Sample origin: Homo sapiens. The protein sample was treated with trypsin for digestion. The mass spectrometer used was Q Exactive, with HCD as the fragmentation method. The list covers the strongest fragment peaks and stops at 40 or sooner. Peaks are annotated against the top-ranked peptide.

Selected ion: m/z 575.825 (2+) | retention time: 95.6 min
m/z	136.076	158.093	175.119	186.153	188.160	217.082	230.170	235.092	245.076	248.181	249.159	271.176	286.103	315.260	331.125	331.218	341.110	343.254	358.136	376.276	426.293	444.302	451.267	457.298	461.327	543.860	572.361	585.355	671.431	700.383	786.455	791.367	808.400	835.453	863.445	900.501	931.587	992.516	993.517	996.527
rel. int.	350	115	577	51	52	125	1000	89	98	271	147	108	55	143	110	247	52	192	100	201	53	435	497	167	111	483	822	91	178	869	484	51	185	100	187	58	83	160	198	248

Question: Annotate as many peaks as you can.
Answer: 175.119 (y1 +R), 451.267 (y3 +YI), 808.400 (y6 +NQD), 343.254 (b1 +(tmt)-I), 457.298 (b2 +N), 585.355 (b3 +Q), 700.383 (b4 +D), 863.445 (b5 +Y), 158.093 (y1-NH3), 271.176 (y2-NH3), 791.367 (y6-NH3), 315.260 (a1), 835.453 (a5), 358.136 (int NQD), 136.076 (imm(Y)), 230.170 (whole tag)

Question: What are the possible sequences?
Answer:
1. (tmt)-INQDYIR: 0.99

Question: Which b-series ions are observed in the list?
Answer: b1, b2, b3, b4 and b5.

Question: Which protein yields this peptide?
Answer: S1 RNA-binding domain-containing protein 1 (SRBD1, Q8N5C6), residues 768 to 774.